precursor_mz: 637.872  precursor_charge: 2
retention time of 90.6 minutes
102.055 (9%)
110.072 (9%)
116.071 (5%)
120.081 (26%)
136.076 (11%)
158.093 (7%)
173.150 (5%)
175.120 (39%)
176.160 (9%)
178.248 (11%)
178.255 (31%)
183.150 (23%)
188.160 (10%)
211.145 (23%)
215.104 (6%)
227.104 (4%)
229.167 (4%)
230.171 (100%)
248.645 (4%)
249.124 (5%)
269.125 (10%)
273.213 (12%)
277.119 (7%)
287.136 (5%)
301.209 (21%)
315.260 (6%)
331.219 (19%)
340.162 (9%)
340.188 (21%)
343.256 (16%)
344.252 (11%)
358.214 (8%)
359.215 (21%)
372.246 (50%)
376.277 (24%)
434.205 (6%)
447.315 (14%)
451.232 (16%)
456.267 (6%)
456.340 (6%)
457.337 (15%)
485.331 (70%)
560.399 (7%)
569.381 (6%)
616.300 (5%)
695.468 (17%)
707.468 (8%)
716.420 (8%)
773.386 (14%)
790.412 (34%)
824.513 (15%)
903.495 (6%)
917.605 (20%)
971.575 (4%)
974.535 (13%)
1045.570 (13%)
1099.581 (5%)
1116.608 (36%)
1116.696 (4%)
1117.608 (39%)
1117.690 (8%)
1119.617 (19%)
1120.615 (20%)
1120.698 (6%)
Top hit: [TMT6plex]-AAIPLQ[Deamidated]FER (prob. 0.99)
Modifications: a TMT 6/10/11-plex tag on the N-terminus and deamidation on Q6; Calculated monoisotopic mass: 1273.7233 Da; Matched intensity: 50%; Bond coverage: 7 of 8; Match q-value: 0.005; From protein: Flotillin-like protein FloA (floA, B8FYJ9); Protein's organism: Desulfitobacterium hafniense; Stretches of unproven order: P4-L5
Ion assignments: intact tag (230.17); b3 (485.33); b2 (372.25); y1 (175.12); y6 (790.41); immonium F (120.08); b1 (301.21); int PLQ[Deamidated] (340.19); b5 (695.47); y3 (451.23); b6 (824.51); a3 (457.34); y6-NH3 (773.39); y8 (974.54); a1 (273.21); a2 (344.25); immonium E (102.06); y1-NH3 (158.09); y3-NH3 (434.21); y7 (903.50); int PLQ[Deamidated]FE (616.30); y2-NH3 (287.14); b7 (971.58)

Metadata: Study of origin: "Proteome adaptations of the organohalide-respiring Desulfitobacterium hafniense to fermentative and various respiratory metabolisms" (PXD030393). Derived from Desulfitobacterium hafniense DCB-2. Sample details: strain: DCB-2; material: cells; extract: OFF-Gel peptide fraction; fraction: 02. The protease used was trypsin. Instrument used: Orbitrap Fusion Lumos. Fragmentation used: HCD.